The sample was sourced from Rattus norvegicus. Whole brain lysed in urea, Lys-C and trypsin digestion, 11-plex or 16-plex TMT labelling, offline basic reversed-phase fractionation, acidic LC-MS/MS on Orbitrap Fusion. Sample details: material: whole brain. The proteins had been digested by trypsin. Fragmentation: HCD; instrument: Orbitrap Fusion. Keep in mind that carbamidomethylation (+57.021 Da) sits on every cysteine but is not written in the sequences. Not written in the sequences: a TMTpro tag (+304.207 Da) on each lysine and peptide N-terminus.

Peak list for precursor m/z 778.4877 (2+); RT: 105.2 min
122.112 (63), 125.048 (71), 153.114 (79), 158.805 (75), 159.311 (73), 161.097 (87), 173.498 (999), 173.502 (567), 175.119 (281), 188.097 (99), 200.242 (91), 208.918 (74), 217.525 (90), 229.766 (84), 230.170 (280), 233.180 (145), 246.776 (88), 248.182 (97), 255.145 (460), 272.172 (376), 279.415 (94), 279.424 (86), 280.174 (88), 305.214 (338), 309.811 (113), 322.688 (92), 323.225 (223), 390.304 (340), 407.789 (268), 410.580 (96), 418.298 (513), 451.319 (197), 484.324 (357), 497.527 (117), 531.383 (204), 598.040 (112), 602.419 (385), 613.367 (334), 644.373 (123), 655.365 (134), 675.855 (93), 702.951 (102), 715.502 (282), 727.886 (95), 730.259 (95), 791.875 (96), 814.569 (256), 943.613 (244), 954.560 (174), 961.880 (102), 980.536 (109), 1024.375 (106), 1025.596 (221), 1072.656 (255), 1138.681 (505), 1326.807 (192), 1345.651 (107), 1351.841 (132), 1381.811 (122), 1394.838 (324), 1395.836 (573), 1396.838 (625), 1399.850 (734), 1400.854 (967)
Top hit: LLALVEEVLPR
Match confidence: firm
PTMs: only the fixed ones | Theoretical neutral mass: 1554.9670 Da | Precursor error: -3.9 ppm | Cleavages seen: 9 of 10 | Protein: Podocalyxin-like 2 (Podxl2, A0A8I5Y155) | Residues whose order the peaks leave open: V8-L9
Peak annotations: 175.119 = y1 | 255.145 = y2-NH3 | 272.172 = y2 | 305.214 = intact tag | 390.304 = a1 | 418.298 = b1 | 484.324 = y4 | 531.383 = b2 | 602.419 = b3 | 613.367 = y5 | 715.502 = b4 | 814.569 = b5 | 943.613 = b6 | 954.560 = y8 | 1025.596 = y9 | 1072.656 = b7 | 1138.681 = y10